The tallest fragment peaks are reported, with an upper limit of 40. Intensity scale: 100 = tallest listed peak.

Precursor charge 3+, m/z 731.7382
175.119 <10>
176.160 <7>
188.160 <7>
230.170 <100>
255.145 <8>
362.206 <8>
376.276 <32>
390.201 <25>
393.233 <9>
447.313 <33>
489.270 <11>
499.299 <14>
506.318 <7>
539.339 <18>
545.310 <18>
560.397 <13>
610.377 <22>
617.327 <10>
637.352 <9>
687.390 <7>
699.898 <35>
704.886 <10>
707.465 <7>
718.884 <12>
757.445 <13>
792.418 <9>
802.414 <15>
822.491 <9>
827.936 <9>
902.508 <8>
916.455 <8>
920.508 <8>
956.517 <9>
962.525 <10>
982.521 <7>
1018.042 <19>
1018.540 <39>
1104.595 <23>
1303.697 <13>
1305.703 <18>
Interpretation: (tmt)-C(cam)VQDK(tmt)PSYFAYK(tmt)
Est. probability: 99%
Monoisotopic mass: 2192.1908 Da
Precursor mass error: +0.9 ppm
Intensity explained: 51%
Cleavages seen: 9 of 11
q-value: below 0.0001
Residues the ladder does not order: D4-K5, P6-S7
Identified fragments:
175.119 <10> "?"
176.160 <7> "?"
188.160 <7> "?"
230.170 <100> "cleaved tag"
255.145 <8> "?"
362.206 <8> "a1"
376.276 <32> "y1"
390.201 <25> "b1"
393.233 <9> "?"
447.313 <33> "?"
489.270 <11> "b2"
499.299 <14> "?"
506.318 <7> "?"
539.339 <18> "y2"
545.310 <18> "b5^2+"
560.397 <13> "?"
610.377 <22> "y3"
617.327 <10> "b3"
637.352 <9> "b7^2+"
687.390 <7> "?"
699.898 <35> "?"
704.886 <10> "?"
707.465 <7> "?"
718.884 <12> "b8^2+"
757.445 <13> "y4"
792.418 <9> "b9^2+"
802.414 <15> "?"
822.491 <9> "?"
827.936 <9> "b10^2+"
902.508 <8> "y11^2+"
916.455 <8> "?"
920.508 <8> "y5"
956.517 <9> "?"
962.525 <10> "?"
982.521 <7> "?"
1018.042 <19> "?"
1018.540 <39> "?"
1104.595 <23> "y7"
1303.697 <13> "?"
1305.703 <18> "?"

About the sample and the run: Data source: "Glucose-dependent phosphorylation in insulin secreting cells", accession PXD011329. Organism(s): Rattus norvegicus. Conditions of this sample: strain: INS-1E; material: cell lysate; medium: Krebs-Ringer bicarbonate HEPES buffer; multiplexed conditions: high glucose 16.7 mM and low glucose 2.5 mM at 5, 30 and 60 min. Cleaved with trypsin. Note that the instrument was LTQ Orbitrap Elite.